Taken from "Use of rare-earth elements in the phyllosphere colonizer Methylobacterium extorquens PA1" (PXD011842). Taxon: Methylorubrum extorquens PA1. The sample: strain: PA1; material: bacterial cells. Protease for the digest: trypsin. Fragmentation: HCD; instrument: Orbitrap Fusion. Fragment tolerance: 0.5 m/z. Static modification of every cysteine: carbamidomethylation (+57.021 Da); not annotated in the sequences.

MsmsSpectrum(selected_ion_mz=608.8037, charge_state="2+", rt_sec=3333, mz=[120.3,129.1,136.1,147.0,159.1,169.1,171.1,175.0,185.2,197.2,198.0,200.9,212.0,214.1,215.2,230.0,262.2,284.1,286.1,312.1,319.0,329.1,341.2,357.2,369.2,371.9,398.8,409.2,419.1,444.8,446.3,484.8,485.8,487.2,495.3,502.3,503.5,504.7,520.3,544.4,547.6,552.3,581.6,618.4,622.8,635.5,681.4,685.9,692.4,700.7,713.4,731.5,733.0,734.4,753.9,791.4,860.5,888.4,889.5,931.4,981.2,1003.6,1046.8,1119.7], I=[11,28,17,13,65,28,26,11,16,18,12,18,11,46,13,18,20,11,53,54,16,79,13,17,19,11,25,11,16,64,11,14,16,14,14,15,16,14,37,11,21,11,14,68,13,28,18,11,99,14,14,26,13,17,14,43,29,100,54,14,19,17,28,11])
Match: VNDPVGDMLTR
Match confidence: high
Modified residues: none
Molecular formula: C50H85N15O18S
Calculated monoisotopic mass: 1215.5918 Da
Share of listed intensity explained: 42%
Cleavages seen: 7 of 10
Neutral mass: 1215.593 Da
Residues whose order the peaks leave open: V1-N2, M8-T10
Peak annotations: 175.0 = y1+; 197.2 = b2-NH3+; 214.1 = b2+; 312.1 = b3-NH3+; 329.1 = b3+; 409.2 = b4-NH3+; 444.8 = y8++; 502.3 = y4-H2O+ or y9++; 520.3 = y4+; 635.5 = y5+; 692.4 = y6+; 791.4 = y7+; 888.4 = y8+; 889.5 = y8+ iso1; 1003.6 = y9+